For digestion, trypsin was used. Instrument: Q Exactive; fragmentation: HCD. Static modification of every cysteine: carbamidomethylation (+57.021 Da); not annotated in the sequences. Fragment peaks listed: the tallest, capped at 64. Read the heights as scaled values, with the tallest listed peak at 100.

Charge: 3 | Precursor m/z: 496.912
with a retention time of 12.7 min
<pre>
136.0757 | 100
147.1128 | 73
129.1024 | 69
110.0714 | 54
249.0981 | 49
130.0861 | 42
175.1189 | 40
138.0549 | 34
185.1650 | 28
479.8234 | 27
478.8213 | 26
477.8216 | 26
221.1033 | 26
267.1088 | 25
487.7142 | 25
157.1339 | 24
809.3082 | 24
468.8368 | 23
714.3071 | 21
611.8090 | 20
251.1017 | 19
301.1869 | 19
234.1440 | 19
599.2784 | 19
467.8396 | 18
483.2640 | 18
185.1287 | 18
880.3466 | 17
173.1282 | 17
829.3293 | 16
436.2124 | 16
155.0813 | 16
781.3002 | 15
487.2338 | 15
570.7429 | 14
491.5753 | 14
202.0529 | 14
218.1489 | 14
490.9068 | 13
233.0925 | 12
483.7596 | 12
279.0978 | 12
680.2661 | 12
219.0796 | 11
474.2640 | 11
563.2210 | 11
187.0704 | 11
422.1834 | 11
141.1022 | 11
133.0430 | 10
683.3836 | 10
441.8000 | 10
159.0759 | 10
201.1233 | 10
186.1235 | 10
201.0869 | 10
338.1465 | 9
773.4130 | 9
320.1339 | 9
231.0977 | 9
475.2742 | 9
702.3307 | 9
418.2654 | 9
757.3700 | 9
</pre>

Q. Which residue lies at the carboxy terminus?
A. Lysine, K.

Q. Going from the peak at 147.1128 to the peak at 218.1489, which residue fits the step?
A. Spacing 71.0361 -> alanine (A), residue mass 71.0371.

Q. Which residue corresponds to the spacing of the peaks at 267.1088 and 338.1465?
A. A difference of 71.0377 is observed; it matches alanine (A), residue mass 71.0371.

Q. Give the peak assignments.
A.
| m/z | ion |
|---|---|
| 147.1128 | y1 |
| 129.1024 | y1-H2O |
| 110.0714 | H immonium |
| 249.0981 | b2-H2O |
| 130.0861 | y1-NH3 |
| 267.1088 | b2 |
| 611.8090 | y12++ |
| 483.2640 | y9++ |
| 570.7429 | b11-H2O++ |
| 218.1489 | y2 |
| 490.9068 | precursor-H2O+++ |
| 563.2210 | b6-H2O |
| 683.3836 | y6 |
| 201.1233 | y2-NH3 |
| 338.1465 | b3 |
| 320.1339 | b3-H2O |
| 418.2654 | y4 |

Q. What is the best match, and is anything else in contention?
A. EHAADGPQHQSLAK
How sure: 99%

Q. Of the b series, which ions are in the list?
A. b2 and b3.

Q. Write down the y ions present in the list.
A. y1, y2, y4, y6, y9 and y12.